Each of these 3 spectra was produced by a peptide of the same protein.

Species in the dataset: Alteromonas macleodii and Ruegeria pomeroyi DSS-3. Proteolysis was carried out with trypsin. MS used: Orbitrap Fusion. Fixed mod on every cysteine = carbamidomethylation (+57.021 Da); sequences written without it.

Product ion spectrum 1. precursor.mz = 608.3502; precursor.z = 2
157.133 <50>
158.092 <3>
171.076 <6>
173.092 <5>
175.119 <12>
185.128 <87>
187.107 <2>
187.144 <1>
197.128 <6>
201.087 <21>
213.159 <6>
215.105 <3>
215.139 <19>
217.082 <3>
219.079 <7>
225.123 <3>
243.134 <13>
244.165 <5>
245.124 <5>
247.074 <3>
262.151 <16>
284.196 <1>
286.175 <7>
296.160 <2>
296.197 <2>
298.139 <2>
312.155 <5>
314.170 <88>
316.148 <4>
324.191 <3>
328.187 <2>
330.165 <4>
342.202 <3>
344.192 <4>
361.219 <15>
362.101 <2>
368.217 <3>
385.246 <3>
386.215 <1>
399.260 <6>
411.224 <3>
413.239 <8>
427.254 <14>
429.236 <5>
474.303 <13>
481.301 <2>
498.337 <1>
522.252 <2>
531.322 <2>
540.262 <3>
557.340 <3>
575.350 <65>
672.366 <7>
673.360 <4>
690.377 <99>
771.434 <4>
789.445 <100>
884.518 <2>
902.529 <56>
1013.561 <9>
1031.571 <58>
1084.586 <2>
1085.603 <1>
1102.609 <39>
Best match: IAELVDTLVSR
Confidence in the match: high, 99%
Peak annotations:
789.445  y7
690.377  y6
314.170  b3
185.128  b2
575.350  y5
1031.571  y9
902.529  y8
157.133  a2
1102.609  y10
201.087  int. AE
215.139  int. TL
262.151  y2
361.219  y3
427.254  b4
474.303  y4
243.134  int. EL
175.119  y1
1013.561  y9-H2O
413.239  int. AELV
672.366  y6-H2O
286.175  a3
399.260  a4
213.159  int. LV
197.128  int. TL-H2O
429.236  int. LVDT
245.124  y2-NH3
312.155  int. DTL-H2O
173.092  int. AE-CO
330.165  int. DTL
771.434  y7-H2O
316.148  int. VDT
344.192  y3-NH3
225.123  int. EL-H2O
324.191  int. ELV-H2O
342.202  int. ELV
557.340  y5-H2O
158.092  y1-NH3
217.082  int. DT
298.139  int. VDT-H2O
328.187  int. LVD
884.518  y8-H2O
296.160  b3-H2O
187.107  int. VS
187.144  int. TL-CO

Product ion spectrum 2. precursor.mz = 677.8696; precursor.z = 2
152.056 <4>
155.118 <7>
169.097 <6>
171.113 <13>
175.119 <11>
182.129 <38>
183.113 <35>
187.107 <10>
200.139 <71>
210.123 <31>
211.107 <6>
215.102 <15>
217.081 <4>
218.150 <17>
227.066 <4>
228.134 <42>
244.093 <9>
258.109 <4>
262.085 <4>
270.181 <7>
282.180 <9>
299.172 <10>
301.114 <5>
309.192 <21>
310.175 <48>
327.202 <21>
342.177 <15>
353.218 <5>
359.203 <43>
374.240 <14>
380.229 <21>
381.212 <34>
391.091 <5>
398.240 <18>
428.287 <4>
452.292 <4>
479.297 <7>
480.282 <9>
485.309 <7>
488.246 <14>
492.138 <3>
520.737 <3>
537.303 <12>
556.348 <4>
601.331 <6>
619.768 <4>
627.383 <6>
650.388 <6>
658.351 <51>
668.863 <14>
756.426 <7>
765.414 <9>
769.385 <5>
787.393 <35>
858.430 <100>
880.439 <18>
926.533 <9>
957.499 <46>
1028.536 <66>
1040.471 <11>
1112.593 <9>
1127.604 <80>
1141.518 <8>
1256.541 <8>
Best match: QVVAVAEGIEPSR
Confidence in the match: high, 99%
Peak annotations:
858.430  y8
1127.604  y11
200.139  a2
1028.536  y10
658.351  y6
310.175  b3-NH3
957.499  y9
359.203  y3
228.134  b2
787.393  y7
381.212  b4-NH3
210.123  b2-H2O
380.229  b4-H2O
327.202  b3
309.192  b3-H2O
398.240  b4
342.177  y3-NH3
488.246  y4
668.863  prec-H2O^2
171.113  int. VA
175.119  y1
480.282  b5-NH3
479.297  b5-H2O
270.181  int. VVA
601.331  y5
211.107  b2-NH3
769.385  y7-H2O
258.109  int. AEG
Further peaks fit a co-eluting peptide: VDTCDDLYGVAK (2+), giving b2 215.102, y2 218.150, y4 374.240, y5 537.303, y6 650.388, y7 765.414, y8 880.439, y9 1040.471, y10 1141.518, y11 1256.541

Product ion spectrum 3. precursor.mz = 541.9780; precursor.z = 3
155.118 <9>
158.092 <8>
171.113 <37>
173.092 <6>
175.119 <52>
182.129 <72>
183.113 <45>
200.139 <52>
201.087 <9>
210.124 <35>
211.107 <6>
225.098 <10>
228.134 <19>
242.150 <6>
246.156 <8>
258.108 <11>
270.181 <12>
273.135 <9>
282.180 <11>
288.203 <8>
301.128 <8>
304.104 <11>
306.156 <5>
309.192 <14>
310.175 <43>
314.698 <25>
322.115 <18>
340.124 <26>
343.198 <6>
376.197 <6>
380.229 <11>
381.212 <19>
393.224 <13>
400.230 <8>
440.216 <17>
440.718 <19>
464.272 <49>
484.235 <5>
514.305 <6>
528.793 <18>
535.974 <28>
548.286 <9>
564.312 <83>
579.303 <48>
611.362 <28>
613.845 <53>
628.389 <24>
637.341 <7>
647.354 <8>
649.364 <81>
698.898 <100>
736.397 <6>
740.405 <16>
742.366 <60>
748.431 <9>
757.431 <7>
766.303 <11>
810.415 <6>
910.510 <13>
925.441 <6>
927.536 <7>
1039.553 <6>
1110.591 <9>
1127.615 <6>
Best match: QVVAVAEGIEPSRLR
Confidence in the match: high, 99%
Peak annotations:
698.898  y13^2
564.312  y10^2
649.364  y12^2
613.845  y11^2
200.139  a2
175.119  y1
464.272  y8^2
310.175  b3-NH3
171.113  int. VA
210.124  b2-H2O
535.974  prec-H2O^3
611.362  y5-NH3
314.698  y5^2
628.389  y5
381.212  b4-NH3
228.134  b2
528.793  y9^2
740.405  y6-NH3
309.192  b3-H2O
910.510  y8-NH3
270.181  int. VVA
380.229  b4-H2O
258.108  int. AEG
1110.591  y10-NH3
748.431  y14^2
201.087  int. AE
288.203  y2
158.092  y1-NH3
927.536  y8
757.431  y6
1039.553  y9-NH3
736.397  b8-H2O
211.107  b2-NH3
242.150  int. AVA
1127.615  y10
514.305  y4-NH3
173.092  int. AE-CO

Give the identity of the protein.
Manganese ABC transporter, periplasmic protein (sitA, Q5LN46, Ruegeria pomeroyi).

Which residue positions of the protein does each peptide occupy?
QVVAVAEGIEPSR (101-113), QVVAVAEGIEPSRLR (101-115), IAELVDTLVSR (224-234).

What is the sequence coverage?
Covered residues: 26/317 (8%).